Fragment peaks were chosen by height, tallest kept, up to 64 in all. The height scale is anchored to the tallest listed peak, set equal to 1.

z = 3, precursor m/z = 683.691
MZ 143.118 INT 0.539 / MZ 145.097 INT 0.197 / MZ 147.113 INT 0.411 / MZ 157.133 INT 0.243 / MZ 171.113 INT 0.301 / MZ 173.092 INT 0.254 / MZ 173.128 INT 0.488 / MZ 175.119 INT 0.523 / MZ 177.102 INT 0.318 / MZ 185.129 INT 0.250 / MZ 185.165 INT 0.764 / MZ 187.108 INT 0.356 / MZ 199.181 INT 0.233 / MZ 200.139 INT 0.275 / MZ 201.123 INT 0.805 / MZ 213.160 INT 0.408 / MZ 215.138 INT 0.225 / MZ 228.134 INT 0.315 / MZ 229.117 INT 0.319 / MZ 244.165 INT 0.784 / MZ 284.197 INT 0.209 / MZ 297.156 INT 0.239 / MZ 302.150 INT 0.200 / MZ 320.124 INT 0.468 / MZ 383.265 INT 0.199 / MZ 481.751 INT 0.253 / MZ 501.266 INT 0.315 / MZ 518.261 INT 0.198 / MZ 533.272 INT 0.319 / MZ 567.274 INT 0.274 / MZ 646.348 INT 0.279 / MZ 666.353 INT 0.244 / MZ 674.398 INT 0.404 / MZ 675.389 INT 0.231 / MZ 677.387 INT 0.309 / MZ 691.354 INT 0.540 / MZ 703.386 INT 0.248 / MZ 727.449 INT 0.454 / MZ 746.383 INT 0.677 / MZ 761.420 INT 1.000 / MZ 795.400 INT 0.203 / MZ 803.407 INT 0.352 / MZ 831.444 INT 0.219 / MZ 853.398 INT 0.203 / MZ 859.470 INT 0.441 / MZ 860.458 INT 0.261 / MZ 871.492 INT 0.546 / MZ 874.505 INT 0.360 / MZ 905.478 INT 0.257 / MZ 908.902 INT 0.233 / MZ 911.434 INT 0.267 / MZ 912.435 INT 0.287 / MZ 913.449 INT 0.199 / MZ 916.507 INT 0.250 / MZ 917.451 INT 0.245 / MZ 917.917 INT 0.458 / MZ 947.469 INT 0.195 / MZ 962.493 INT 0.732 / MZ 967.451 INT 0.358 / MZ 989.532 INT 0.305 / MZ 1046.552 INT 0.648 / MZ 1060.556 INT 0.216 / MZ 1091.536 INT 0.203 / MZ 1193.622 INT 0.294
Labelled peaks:
  147.113 y1 +K
  567.274 y4 +YAE(cam)
  962.493 y8
  481.751 y8²⁺
  1091.536 y9 +E
  746.383 b7
  859.470 b8 +L
Likeliest peptide: HLPDPSVLVEPAQVYAE(cam)K (35%); alternatively something unlisted (65%)

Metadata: Digestion protease: trypsin. Spectra were acquired by HCD fragmentation; the instrument was Q Exactive.